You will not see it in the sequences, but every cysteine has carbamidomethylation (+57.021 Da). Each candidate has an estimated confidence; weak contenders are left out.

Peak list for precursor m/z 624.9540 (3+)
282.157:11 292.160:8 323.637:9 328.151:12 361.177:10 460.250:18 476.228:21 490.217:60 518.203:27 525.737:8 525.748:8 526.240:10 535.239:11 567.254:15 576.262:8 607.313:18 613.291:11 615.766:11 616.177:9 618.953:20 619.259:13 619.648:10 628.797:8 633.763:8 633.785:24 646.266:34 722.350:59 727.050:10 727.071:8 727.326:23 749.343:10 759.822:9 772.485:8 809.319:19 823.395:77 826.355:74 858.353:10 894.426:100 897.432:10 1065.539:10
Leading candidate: HAHGDQYK[Acetyl]ATDFVADR
Posterior probability: 0.90
Formula: C81H117N25O27 | Precursor error: -7.9 ppm | Explained intensity: 66% | Bonds covered: 9 of 15 | Protein match: Isocitrate dehydrogenase [NADP], mitochondrial (IDH2, P48735) | Position in protein: 173-188 | Taxon: Homo sapiens | Order taken from the database: H1-D5, A14-R16
Fragment ions: 361.18: y3 | 460.25: y4 | 607.31: y5 | 722.35: y6 | 823.40: y7 | 894.43: y8 | 518.20: b5 | 646.27: b6 | 323.64: b6 2+ | 809.32: b7 | 490.22: b8 2+ | 525.74: b9 2+ | 576.26: b10 2+ | 633.79: b11 2+ | 727.33: y12-NH3 2+ | 328.15: b3-H2O | 567.25: b10-H2O 2+ | 618.95: parent-H2O 3+ | 526.24: b9 2+ isotope

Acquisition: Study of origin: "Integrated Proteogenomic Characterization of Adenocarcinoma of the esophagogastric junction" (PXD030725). The sample was obtained from Homo sapiens. Sample details: material: esophagogastric junction tissue. The protease here was trypsin. Source instrument: autoflex.